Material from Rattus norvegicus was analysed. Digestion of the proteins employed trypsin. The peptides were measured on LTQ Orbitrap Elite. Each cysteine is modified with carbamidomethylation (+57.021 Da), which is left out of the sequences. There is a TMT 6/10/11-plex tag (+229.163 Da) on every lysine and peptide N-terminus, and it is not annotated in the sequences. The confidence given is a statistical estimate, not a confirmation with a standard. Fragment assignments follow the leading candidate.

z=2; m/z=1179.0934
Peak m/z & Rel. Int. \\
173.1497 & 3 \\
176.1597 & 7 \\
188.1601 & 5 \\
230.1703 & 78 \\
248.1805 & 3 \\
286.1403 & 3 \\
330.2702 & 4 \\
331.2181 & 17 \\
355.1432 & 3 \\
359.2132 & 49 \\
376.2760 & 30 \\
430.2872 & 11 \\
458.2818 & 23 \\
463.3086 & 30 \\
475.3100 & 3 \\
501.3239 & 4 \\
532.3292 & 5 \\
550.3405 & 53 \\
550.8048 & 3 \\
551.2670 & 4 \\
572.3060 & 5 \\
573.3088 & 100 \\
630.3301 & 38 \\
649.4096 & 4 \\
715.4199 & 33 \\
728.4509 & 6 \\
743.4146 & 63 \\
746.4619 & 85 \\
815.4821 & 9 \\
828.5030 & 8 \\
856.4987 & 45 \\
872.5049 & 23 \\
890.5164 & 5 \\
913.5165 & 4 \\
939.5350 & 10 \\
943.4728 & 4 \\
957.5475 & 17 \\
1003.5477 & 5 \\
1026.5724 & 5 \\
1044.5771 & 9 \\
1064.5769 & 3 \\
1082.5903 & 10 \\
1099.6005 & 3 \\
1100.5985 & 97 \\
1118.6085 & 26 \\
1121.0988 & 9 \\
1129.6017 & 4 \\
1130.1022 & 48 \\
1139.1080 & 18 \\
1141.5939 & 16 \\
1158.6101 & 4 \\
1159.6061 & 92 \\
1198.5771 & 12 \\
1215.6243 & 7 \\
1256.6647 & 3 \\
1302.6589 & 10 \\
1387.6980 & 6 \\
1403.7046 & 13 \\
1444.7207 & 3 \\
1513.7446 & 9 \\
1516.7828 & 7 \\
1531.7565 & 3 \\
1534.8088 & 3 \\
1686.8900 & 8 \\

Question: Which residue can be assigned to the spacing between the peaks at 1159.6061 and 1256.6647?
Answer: The spacing of 97.0586 matches proline (P), whose residue mass is 97.0528.

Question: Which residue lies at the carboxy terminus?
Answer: K = lysine.

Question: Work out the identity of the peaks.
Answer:
376.2760,y1 +K
463.3086,y2 +S
550.3405,y3 +S
649.4096,y4 +V
746.4619,y5 +P
1198.5771,y9
359.2132,b1 +E
458.2818,b2 +V
573.3088,b3 +D
630.3301,b4 +G
743.4146,b5 +L
856.4987,b6 +L
957.5475,b7 +T
1044.5771,b8 +S
1159.6061,b9 +D
1256.6647,b10 +P
1387.6980,b11 +M
1444.7207,b12 +G
532.3292,y3-H2O
728.4509,y5-H2O
815.4821,y6-H3PO4
872.5049,y7-H3PO4
1003.5477,y8-H3PO4
1100.5985,y9-H3PO4
550.8048,y9-H3PO4^2+
1215.6243,y10-H3PO4
1302.6589,y11-H3PO4
1403.7046,y12-H3PO4
1516.7828,y13-H3PO4
1686.8900,y15-H3PO4
939.5350,b7-H2O
1026.5724,b8-H2O
1141.5939,b9-H2O
1513.7446,b13-H3PO4
331.2181,a1
430.2872,a2
715.4199,a5
828.5030,a6
1130.1022,precursor-H3PO4^2+
286.1403,internal-DGL
230.1703,intact tag

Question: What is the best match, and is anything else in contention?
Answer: EVDGLLTSDPMGS(ph)PVSSK (99%)

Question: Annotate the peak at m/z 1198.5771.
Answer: It is y9 at m/z 1198.5771: the last 9 residues (PMGSPVSSK), charge 1+.

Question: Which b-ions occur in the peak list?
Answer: b1, b2, b3, b4, b5, b6, b7, b8, b9, b10, b11 and b12.

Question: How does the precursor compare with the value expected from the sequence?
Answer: The m/z should be 1179.0892 in theory, so the error is +3.5 ppm.

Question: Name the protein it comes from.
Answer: Ataxin 2-like (Atxn2l, A0A0G2JYE0), residues 579 to 596 (other genes whose proteins hold it: 1).